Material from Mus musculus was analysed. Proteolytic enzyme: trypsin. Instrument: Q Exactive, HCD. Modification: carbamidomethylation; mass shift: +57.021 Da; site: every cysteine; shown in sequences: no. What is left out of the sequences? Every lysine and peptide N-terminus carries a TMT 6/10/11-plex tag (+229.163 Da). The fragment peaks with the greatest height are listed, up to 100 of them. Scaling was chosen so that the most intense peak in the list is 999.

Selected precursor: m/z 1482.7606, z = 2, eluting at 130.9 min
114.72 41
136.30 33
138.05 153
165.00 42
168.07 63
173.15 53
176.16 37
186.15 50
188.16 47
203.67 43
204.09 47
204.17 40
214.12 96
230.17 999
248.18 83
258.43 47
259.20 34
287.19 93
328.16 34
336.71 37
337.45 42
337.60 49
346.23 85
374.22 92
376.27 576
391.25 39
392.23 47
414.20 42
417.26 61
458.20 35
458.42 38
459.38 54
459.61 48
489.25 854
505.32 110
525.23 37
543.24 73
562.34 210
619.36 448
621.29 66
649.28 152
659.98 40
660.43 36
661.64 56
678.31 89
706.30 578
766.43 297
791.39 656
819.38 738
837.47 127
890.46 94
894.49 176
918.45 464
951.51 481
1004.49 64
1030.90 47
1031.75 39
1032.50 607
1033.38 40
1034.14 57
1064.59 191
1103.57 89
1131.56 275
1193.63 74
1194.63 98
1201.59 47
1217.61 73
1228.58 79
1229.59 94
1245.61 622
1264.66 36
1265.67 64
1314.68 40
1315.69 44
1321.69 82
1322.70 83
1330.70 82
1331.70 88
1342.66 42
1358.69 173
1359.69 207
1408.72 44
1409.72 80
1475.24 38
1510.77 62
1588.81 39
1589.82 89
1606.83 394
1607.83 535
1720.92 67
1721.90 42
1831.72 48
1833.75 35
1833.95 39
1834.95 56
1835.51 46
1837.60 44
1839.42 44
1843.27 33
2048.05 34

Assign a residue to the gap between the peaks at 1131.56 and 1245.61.
For a gap of 114.05, the match is asparagine (N), with residue mass 114.04.

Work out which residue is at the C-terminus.
K (lysine).

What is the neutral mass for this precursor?
2963.507 Da [(m/z − 1.00728) × 2].

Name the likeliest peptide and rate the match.
GSDCGIVNVNIPTSGAEIGGAFGGEK
Match confidence: 0.99
Alternative assignments: none found

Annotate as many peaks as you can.
230.17: intact tag | 489.25: b3 | 819.38: b6 | 791.39: a6 | 1245.61: b10 | 1032.50: b8 | 706.30: b5 | 376.27: y1 | 1607.83: y15 iso1 | 951.51: y8 | 918.45: b7 | 619.36: y4 | 1606.83: y15 | 766.43: y5 | 1131.56: b9 | 562.34: y3 | 1359.69: b11 iso1 | 1064.59: y9 | 894.49: y7 | 1358.69: b11 | 649.28: b4 | 837.47: y6 | 505.32: y2 | 1194.63: y10 iso1 | 214.12: int. VN | 1229.59: b10-NH3 iso1 | 890.46: a7 | 287.19: b1 | 374.22: b2 | 1103.57: a9 | 678.31: a5 | 1331.70: a11 iso1 | 346.23: a2 | 1322.70: y12 iso1 | 1321.69: y12 | 1330.70: a11 | 1228.58: b10-NH3 | 1193.63: y10 | 1217.61: a10 | 543.24: int. PTSGAE | 621.29: a4 | 1004.49: a8 | 1834.95: y17 iso1 | 1408.72: y13 | 414.20: int. PTSGA | 1588.81: y15-H2O | 1833.95: y17 | 1264.66: y11 | 259.20: a1 | 328.16: int. NVN

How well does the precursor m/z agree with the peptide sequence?
The expected m/z is 1482.7605, making the error +0.1 ppm.

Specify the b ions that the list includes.
b1, b2, b3, b4, b5, b6, b7, b8, b9, b10 and b11.